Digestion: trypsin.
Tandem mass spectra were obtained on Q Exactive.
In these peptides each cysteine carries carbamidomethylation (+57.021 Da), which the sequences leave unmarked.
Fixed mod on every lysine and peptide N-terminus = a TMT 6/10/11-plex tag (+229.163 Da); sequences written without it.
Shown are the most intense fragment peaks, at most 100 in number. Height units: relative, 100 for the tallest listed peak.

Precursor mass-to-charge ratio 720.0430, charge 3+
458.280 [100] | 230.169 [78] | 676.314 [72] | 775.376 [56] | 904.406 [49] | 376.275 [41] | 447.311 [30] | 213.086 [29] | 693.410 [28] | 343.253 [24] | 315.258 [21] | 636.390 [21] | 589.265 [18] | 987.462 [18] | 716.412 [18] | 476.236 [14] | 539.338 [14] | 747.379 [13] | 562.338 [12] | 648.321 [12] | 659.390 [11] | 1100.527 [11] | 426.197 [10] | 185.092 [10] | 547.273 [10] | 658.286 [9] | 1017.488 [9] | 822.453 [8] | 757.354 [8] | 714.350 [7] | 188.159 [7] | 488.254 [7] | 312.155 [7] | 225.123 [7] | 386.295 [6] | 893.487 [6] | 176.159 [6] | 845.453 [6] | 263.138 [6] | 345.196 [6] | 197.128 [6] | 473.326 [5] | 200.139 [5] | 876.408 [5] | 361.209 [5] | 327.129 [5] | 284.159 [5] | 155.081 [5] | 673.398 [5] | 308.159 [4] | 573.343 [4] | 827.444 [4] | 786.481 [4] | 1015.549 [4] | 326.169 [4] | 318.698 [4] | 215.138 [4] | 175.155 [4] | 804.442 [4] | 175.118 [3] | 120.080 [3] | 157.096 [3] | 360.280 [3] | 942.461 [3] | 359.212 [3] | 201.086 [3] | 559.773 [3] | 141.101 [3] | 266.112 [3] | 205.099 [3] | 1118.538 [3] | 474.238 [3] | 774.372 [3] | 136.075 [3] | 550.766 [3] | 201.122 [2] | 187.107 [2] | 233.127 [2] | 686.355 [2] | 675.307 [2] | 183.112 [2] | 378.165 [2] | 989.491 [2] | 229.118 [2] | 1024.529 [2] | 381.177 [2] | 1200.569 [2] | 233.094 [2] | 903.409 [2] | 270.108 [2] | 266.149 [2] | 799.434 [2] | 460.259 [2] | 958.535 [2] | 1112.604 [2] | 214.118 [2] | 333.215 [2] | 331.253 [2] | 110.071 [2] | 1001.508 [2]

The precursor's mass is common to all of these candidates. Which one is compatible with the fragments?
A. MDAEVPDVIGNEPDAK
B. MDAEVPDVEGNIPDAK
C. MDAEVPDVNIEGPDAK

C

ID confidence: almost certain
Assigned peaks: intact tag at 230.169 | internal-GPD at 270.108 | internal-EVP-18 at 308.159 | internal-VPD at 312.155 | internal-EVP at 326.169 | a1 at 333.215 | b1 at 361.209 | y1 at 376.275 | internal-PDVN at 426.197 | y2 at 447.311 | b2 at 476.236 | b3 at 547.273 | y3 at 562.338 | a4 at 648.321 | y4 at 659.390 | b4 at 676.314 | y5 at 716.412 | b5 at 775.376 | y6-18 at 827.444 | y6 at 845.453 | y7 at 958.535 | b7 at 987.462 | b9 at 1200.569